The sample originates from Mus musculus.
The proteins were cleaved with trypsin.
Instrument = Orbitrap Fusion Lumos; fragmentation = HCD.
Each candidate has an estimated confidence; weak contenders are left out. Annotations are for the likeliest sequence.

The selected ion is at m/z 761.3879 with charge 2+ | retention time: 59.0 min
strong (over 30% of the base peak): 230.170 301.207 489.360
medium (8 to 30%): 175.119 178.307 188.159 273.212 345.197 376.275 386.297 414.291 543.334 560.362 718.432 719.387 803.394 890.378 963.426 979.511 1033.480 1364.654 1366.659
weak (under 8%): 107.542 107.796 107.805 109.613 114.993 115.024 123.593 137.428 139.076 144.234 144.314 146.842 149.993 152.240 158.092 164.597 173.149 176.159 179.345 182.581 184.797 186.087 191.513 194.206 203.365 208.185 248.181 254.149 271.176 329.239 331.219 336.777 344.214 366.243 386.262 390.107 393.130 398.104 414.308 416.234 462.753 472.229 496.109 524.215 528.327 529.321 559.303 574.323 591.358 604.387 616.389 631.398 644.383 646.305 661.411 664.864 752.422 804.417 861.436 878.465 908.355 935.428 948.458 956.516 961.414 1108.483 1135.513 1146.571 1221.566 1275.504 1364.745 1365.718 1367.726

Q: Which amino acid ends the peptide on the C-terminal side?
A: Arginine (R).

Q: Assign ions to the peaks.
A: 158.092 (y1-NH3+), 175.119 (y1+), 230.170 (intact tag), 271.176 (y2-NH3+), 273.212 (a1+), 301.207 (b1+), 386.297 (a2+), 390.107 (internal-C(+57.02)GGD), 414.291 (b2+), 574.323 (b3+), 719.387 (y6+), 803.394 (b6+), 935.428 (a7+), 948.458 (y9+), 963.426 (b7+), 1108.483 (y10+), 1135.513 (b9+), 1221.566 (y11+)

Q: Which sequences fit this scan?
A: (+229.16)-ALC(+57.02)GGDC(+57.02)ATVLR, probability 99%